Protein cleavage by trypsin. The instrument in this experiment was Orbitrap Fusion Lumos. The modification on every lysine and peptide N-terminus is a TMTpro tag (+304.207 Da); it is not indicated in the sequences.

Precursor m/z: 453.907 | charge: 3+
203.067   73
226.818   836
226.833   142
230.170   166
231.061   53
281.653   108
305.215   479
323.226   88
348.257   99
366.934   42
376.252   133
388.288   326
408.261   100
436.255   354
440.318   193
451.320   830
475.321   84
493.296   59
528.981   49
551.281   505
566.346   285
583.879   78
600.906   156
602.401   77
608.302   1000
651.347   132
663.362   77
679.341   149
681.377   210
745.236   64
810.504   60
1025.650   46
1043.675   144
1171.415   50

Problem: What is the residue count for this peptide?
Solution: Number of residues: 7.

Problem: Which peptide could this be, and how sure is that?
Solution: MDGADDK (prob. 0.99)

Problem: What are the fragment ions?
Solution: int(DD-CO) = 203.067, int(DD) = 231.061, intact tag = 305.215, a1 = 408.261, b1 = 436.255, y1 = 451.320, b2 = 551.281, y2 = 566.346, b3 = 608.302, a4 = 651.347, y3-H2O = 663.362, b4 = 679.341, y3 = 681.377

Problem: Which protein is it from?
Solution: Outer membrane protein beta-barrel domain-containing protein (Bd3340, Q6MI35), residues 106 to 112.

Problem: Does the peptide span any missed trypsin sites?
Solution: The peptide contains none.

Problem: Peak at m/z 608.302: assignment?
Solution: Peak m/z 608.302 -> b3: the first 3 residues (MDG), charge 1+.